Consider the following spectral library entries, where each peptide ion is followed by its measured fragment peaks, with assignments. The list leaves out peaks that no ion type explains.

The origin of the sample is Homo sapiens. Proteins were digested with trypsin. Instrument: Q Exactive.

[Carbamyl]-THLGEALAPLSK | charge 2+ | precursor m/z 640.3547
70.065; 448 = imm. P / 84.081; 173 = imm. K-NH3 / 86.097; 607 = imm. L/I / 102.055; 46 = imm. E / 110.071; 548 = imm. H /
129.102; 313 = y1-H2O / 130.086; 115 = y1-NH3 / 147.112; 216 = y1 / 183.149; 94 = int. PL-CO / 211.144; 81 = int. PL /
216.134; 139 = y2-H2O / 223.155; 88 = int. HL-CO / 234.144; 520 = y2 / 251.150; 122 = int. HL / 258.106; 44 = int. GEA /
264.108; 420 = b2-H2O / 282.119; 999 = b2 / 298.176; 117 = int. PLS / 367.207; 75 = a3 / 395.203; 181 = b3 /
426.270; 66 = y4-H2O / 444.281; 885 = y4 / 452.223; 58 = b4 / 515.318; 171 = y5 / 581.265; 81 = b5 /
652.300; 168 = b6 / 699.439; 64 = y7 / 765.383; 68 = b7 / 836.420; 89 = b8 / 885.501; 251 = y9 /
998.577; 85 = y10 / 1135.645; 302 = y11
P(correct): 0.85